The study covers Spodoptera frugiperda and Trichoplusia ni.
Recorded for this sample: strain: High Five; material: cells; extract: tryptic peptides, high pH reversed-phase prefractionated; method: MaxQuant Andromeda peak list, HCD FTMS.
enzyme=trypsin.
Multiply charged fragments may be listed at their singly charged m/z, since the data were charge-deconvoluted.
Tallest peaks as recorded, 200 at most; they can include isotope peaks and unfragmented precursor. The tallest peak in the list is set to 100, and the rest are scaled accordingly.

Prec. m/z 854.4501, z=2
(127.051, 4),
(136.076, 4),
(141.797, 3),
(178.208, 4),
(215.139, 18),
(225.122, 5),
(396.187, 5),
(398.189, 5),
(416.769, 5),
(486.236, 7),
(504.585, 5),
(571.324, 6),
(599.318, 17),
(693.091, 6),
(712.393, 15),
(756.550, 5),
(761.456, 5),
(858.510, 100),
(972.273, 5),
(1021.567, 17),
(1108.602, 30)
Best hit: EIGNSVSYPPQYILK
Probability: 90%
Molecular formula: C79H122N18O24
Monoisotopic mass: 1706.8879 Da
Mass error: -1.3 ppm
Intensity explained: 77%
Cleavages seen: 4 of 14
Stretches of unproven order: E1-V6, P10-K15
Matched peaks: [(136.08, "Y immonium"), (215.14, "a2"), (225.12, "b2-H2O"), (396.19, "b4-H2O"), (486.24, "int YPPQ"), (599.32, "int PPQYI"), (761.46, "y6"), (858.51, "y7"), (1021.57, "y8"), (1108.60, "y9")]